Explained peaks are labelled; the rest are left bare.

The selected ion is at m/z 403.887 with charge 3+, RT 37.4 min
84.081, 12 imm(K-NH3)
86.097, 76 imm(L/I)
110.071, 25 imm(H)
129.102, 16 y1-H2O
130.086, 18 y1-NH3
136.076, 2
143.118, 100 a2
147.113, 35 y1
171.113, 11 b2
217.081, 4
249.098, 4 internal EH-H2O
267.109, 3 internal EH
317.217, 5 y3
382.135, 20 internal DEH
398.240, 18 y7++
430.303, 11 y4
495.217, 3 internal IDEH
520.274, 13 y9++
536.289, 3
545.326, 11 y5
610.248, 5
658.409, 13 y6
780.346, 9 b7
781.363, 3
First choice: GIDEHIDLGIK
Estimated confidence: confident, 99%
Modified residues: none; Intensity explained: 96%; Bond coverage: 7 of 10; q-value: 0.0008; Measured neutral mass: 1208.639 Da

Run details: The sample was taken from Saccharomyces cerevisiae. Sample conditions: strain: BY4741; material: cells; genotype: MAK3-protein A tagged; treatment: bait Mak3p (NatC); extract: IgG affinity purification of translating ribosomes (sel-TRAP). Peptides were generated by digestion with trypsin. These are HCD spectra acquired on Q Exactive.